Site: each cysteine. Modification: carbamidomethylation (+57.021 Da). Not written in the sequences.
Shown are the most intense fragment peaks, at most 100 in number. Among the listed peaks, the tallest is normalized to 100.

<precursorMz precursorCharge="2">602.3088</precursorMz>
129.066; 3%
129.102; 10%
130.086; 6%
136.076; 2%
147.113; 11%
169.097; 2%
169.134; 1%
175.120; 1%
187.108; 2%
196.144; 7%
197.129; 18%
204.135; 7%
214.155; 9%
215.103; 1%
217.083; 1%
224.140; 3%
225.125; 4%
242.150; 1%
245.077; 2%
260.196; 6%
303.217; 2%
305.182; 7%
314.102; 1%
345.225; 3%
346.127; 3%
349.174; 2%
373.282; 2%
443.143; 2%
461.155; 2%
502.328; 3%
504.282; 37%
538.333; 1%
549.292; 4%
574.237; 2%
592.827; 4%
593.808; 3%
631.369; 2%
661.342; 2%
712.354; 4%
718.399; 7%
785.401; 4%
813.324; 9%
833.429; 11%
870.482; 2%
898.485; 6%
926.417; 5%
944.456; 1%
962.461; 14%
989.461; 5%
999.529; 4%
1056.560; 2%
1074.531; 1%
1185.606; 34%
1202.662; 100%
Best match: QIEDSEEIIK [confident]
Error: -0.0 ppm; Share of listed intensity explained: 29%; Bonds covered: 8 of 9; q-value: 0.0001; Protein's organism: Plasmodium falciparum; Measured neutral mass: 1202.603 Da
Matched peaks: 147.113 [y1]; 260.196 [y2]; 373.282 [y3]; 502.328 [y4]; 631.369 [y5]; 718.399 [y6]; 833.429 [y7]; 962.461 [y8]; 242.150 [b2]; 129.102 [y1-H2O]; 130.086 [y1-NH3]; 944.456 [y8-H2O]; 224.140 [b2-H2O]; 225.125 [b2-NH3]; 813.324 [b7-H2O]; 926.417 [b8-H2O]; 214.155 [a2]; 346.127 [internal SEE]; 461.155 [internal EDSE]
Likely co-fragmented peptide: VDNYYSLSDK/2 at m/z 602.28, with 215.103 [b2]; 349.174 [y3]; 549.292 [y5]; 712.354 [y6]; 989.461 [y8]

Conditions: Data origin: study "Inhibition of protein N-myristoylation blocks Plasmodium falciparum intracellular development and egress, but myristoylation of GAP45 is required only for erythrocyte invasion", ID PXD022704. Sample organism: Plasmodium falciparum 3D7. The sample: strain: 3D7; material: schizont-stage parasites (saponin-lysed infected erythrocytes); treatment: vehicle (DMSO); time: 11 hours labelling, 34 to 45 hours post-invasion; medium: RPMI 1640 with Albumax II; extract: YnMyr-labelled proteins, neutravidin enriched. Digestion was done with trypsin. Acquired on Q Exactive.